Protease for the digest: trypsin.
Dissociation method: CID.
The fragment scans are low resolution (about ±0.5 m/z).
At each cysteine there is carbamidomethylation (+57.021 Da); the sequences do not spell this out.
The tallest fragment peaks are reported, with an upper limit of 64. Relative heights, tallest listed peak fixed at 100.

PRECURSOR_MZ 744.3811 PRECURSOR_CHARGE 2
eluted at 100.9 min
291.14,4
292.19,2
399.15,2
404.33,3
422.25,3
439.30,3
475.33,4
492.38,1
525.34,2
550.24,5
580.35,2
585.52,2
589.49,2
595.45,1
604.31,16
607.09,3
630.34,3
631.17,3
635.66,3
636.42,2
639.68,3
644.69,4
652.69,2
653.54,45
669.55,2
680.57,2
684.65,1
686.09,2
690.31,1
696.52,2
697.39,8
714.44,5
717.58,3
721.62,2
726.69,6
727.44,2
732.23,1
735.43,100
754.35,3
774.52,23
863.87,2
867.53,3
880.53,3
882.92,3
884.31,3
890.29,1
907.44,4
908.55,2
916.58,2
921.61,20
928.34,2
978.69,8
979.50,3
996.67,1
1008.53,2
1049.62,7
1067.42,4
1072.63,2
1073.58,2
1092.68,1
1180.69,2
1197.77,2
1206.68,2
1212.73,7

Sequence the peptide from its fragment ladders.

At charge 2+, a precursor m/z of 744.3811 gives a neutral mass of 1486.748 Da.

Take water plus a proton (19.018) as the start and read the y series from the C-terminus:
y(n) 291.14: +272.12 = an unread stretch
y(n) 404.33: +113.19 = L/I
y(n) 475.33: +71.00 = A
y(n) 604.31: +128.98 = E
y(n) 717.58: +113.27 = L/I
y(n) 774.52: +56.94 = G
y(n) 921.61: +147.09 = F
y(n) 1049.62: +128.01 = K/Q
y(n) 1212.73: +163.11 = Y
Last y ion to MH+: 275.02 = possibly C(+57.02) + D, or F + K/Q, or K/Q + M(+15.99)

Start at 1.007 (a proton) and follow the b series from the N-terminus:
b(n) 439.30: +438.29 = an unread stretch
b(n) 714.44: +275.14 = possibly C(+57.02) + D, or F + K/Q, or K/Q + M(+15.99)
b(n) 1197.77: +483.33 = an unread stretch
Last b ion to whole peptide (MH+, less water): 271.97 = an unread stretch

The steps fix [gap 275.02]Y(K/Q)FGLEAL[gap 272.12], where a mass stands for residues that they leave open. Read L as L or I.

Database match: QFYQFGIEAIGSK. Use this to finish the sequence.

- QF: calculated 275.127, observed 275.02
- GSK: calculated 272.148, observed 272.12
The whole peptide comes to 1486.746 Da, against 1486.748 measured.

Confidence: 0.99
Fragment matches: 291.14: y3+ | 404.33: y4+ | 422.25: b3-NH3+ | 439.30: b3+ | 475.33: y5+ | 550.24: b4-NH3+ | 604.31: y6+ | 607.09: y11++ | 697.39: b5-NH3+ | 714.44: b5+ | 717.58: y7+ | 735.43: parent-H2O++ | 754.35: b6-NH3+ | 774.52: y8+ | 867.53: b7-NH3+ | 921.61: y9+ | 1049.62: y10+ | 1180.69: b10-NH3+ | 1197.77: b10+ | 1212.73: y11+